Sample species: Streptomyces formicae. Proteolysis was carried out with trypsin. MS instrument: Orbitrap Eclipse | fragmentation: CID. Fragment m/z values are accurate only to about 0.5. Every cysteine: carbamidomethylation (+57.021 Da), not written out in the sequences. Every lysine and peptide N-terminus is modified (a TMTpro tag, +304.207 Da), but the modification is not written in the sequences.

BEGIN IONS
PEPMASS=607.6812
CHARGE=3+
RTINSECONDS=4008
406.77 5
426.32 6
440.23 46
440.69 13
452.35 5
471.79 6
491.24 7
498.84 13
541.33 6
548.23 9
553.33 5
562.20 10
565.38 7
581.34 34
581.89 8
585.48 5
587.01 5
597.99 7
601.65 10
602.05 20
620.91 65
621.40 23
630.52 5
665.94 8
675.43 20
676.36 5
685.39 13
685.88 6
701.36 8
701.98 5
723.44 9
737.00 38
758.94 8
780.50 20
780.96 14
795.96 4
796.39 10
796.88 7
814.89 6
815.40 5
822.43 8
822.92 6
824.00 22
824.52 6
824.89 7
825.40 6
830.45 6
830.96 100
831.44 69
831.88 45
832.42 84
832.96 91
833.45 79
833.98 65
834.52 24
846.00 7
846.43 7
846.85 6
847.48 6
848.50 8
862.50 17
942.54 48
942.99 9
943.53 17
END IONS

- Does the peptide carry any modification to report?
  No, none.

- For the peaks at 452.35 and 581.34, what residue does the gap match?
  Difference 128.99, in line with glutamate (E) (residue mass 129.04).

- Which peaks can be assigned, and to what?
    491.24 y5
  562.20 y6
  675.43 y7
  942.54 y10
  471.79 y10(2+)
  585.48 y12(2+)
  620.91 y13(2+)
  685.39 y14(2+)
  452.35 b1
  581.34 b2
  723.44 b4
  440.23 b5(2+)
  630.52 b9(2+)
  665.94 b10(2+)
  737.00 b12(2+)
  780.50 b13(2+)
  824.00 b14(2+)
  862.50 b5-NH3
  553.33 a2
  602.05 precursor-H2O(3+)
  676.36 y7 13C

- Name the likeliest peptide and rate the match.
  1. FEAARPGILAAASSR (0.99)

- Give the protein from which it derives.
  non-specific serine/threonine protein kinase (KY5_2389c, A0A291Q7F2), residues 792 to 806.

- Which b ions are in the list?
  b1, b2, b4, b5, b9, b10, b12, b13 and b14.

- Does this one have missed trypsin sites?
  Count: 0.

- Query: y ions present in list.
  y5, y6, y7, y10, y12, y13 and y14.